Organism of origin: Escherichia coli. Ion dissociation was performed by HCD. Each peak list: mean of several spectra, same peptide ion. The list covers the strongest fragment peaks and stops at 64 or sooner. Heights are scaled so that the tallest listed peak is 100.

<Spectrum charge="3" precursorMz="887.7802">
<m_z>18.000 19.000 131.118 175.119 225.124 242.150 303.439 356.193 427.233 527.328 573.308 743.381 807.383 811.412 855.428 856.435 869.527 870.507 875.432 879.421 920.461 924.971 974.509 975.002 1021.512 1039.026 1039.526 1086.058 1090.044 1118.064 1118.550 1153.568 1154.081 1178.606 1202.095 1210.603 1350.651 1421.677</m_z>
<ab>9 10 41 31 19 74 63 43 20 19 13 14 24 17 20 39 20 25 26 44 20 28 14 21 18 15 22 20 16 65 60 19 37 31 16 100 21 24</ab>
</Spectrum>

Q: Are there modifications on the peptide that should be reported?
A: Yes. Reportable: oxidation on M22.

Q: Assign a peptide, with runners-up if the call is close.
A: IQNAGTEVVEAKAGGGSATLSM[Oxidation]GQAAAR
Reliability: very strong, 99%

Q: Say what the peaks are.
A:
  175.119 y1
  225.124 b2-17
  242.150 b2
  356.193 b3
  427.233 b4
  573.308 y6
  743.381 y8-64
  807.383 y8
  875.432 y19^2+
  920.461 y9
  924.971 y20^2+
  974.509 y21^2+
  975.002 y21^2+ M+1
  1021.512 y10
  1039.026 y22^2+
  1039.526 y22^2+ M+1
  1086.058 y24-64^2+
  1118.064 y24^2+
  1118.550 y24^2+ M+1
  1153.568 y25^2+
  1154.081 y25^2+ M+1
  1178.606 y26-64^2+
  1202.095 y26-17^2+
  1210.603 y26^2+
  1350.651 y15
  1421.677 y16

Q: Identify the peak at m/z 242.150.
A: m/z 242.150 represents b2, namely the first 2 residues (IQ), charge 1+.

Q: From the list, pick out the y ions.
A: y1, y6, y8, y9, y10, y15, y16, y19, y20, y21, y22, y24, y25 and y26.